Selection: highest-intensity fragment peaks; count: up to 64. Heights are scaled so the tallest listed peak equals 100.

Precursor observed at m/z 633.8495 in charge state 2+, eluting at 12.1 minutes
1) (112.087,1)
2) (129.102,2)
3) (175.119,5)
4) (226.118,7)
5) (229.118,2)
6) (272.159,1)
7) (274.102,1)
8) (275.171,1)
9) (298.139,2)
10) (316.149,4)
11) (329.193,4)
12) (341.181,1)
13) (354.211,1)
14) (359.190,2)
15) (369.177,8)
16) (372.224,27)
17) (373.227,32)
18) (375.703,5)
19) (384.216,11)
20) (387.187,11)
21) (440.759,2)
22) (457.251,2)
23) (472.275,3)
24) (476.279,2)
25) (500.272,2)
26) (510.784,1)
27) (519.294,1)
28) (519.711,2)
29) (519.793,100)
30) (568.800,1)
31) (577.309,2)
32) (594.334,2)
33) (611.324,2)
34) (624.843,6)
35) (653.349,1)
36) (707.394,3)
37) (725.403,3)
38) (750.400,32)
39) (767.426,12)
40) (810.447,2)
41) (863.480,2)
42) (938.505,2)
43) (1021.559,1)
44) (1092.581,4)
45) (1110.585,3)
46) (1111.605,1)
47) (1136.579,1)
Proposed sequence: LDSAIPGRQPGR
Probability correct: 99%
Elemental formula: C53H91N19O17
Calculated monoisotopic mass: 1265.6840 Da
Precursor error: +0.3 ppm
Intensity explained: 74%
Species: Akkermansia muciniphila
Observed mass: 1265.684 Da
Residues the ladder does not order: P6-R8, P10-G11
Assignments:
y10++ 519.793
y7-NH3 750.400
y7 767.426
b4 387.187
y7++ 384.216
b4-H2O 369.177
int. QP 226.118
parent-H2O++ 624.843
y1 175.119
y7-NH3++ 375.703
b11 1092.581
b3 316.149
y3 329.193
a5 472.275
y4 457.251
b2 229.118
y8++ 440.759
b9 938.505
b5 500.272
y11++ 577.309
y8-NH3 863.480
b8 810.447
b3-H2O 298.139
a4 359.190
y9++ 476.279
y10-H2O++ 510.784
y6-NH3 653.349
y10-NH3 1021.559
int. DSA 274.102
Imm-R-NH3 112.087
y11-NH3 1136.579
int. SAI 272.159

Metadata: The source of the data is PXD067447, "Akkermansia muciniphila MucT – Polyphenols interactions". The biological material was derived from Akkermansia muciniphila ATCC BAA-835. Recorded for this sample: strain: MucT (ATCC BAA-835); material: cells; medium: basal medium; treatment: vehicle control; time: 21 h. Proteins were digested with trypsin. Instrument: Orbitrap Exploris 480 (fragmentation by HCD).